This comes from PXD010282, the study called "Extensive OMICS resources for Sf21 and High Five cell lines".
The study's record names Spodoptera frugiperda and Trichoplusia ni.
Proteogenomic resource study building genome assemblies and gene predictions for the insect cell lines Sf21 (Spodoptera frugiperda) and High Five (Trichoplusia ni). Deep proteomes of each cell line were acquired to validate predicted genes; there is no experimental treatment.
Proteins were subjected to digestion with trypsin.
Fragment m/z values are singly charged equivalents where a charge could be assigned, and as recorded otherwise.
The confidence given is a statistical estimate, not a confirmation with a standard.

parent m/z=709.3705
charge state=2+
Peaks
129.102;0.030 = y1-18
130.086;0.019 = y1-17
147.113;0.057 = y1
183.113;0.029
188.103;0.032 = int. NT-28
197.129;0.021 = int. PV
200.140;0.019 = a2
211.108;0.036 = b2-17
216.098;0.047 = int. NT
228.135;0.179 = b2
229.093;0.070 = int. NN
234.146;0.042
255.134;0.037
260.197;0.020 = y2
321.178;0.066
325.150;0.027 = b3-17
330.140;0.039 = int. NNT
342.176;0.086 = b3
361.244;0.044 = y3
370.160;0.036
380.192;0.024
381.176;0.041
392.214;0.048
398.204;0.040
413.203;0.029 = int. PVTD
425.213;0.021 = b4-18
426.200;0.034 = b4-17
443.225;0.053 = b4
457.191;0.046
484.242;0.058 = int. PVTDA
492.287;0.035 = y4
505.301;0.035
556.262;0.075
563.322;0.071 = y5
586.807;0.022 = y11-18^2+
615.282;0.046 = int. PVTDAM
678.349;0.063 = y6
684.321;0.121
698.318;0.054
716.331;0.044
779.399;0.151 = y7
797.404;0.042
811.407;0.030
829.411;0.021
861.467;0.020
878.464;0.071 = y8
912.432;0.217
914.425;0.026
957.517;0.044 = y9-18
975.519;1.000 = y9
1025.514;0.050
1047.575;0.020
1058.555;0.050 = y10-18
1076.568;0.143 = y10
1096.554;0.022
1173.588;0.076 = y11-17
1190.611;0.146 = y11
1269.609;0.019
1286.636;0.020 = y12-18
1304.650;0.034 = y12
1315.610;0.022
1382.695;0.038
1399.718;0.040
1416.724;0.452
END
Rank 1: INNTPVTDAMTLK, 99%
Modified residues: none
Formula: C60H104N16O21S
Calculated monoisotopic mass: 1416.7283 Da
Mass error: -1.3 ppm
Backbone bonds with an ion: 12 of 12
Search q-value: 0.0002
Neutral mass: 1416.726 Da
Stretches of unproven order: none